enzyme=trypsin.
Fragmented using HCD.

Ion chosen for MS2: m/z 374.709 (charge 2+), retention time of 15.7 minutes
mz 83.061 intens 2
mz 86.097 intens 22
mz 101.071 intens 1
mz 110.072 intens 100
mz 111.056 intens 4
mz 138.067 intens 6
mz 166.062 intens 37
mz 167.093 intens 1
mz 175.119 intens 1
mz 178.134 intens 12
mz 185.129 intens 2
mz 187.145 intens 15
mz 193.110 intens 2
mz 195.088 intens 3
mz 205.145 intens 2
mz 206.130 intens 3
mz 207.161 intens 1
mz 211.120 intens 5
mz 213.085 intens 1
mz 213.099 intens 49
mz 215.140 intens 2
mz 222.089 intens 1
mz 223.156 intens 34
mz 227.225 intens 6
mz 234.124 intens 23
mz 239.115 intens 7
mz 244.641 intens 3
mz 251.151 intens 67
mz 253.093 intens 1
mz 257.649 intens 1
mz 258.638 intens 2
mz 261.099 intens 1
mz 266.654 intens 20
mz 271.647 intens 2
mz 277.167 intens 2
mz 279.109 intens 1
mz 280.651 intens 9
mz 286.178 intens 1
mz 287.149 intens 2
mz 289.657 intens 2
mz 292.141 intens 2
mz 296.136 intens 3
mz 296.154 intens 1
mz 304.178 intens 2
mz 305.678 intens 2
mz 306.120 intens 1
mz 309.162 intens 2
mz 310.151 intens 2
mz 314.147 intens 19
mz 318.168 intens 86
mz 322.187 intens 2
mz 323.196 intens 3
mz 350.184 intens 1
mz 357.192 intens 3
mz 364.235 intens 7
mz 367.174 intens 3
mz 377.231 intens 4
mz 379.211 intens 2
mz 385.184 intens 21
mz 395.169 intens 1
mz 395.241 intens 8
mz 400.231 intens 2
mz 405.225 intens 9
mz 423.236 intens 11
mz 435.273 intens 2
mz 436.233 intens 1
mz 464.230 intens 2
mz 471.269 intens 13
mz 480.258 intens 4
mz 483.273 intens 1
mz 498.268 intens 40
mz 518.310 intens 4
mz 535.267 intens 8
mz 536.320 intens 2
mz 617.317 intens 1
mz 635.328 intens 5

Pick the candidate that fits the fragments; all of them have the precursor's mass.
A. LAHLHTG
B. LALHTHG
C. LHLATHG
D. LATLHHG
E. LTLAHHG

Choose C, LHLATHG. Matching b and y ions: 6 for A, 7 for B, 10 for C, 6 for D and 5 for E.

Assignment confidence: 0.98
Ions assigned: 213.099 -> y2; 314.147 -> y3; 385.184 -> y4; 498.268 -> y5; 635.328 -> y6; 318.168 -> y6++; 251.151 -> b2; 364.235 -> b3; 435.273 -> b4; 536.320 -> b5; 195.088 -> y2-H2O; 296.136 -> y3-H2O; 367.174 -> y4-H2O; 480.258 -> y5-H2O; 617.317 -> y6-H2O; 309.162 -> y6-H2O++; 518.310 -> b5-H2O; 223.156 -> a2; 185.129 -> int. LA; 211.120 -> int. TH-CO; 239.115 -> int. TH; 286.178 -> int. LAT; 292.141 -> int. ATH-H2O; 310.151 -> int. ATH; 322.187 -> int. HLA; 423.236 -> int. HLAT; 86.097 -> immonium L/I; 110.072 -> immonium H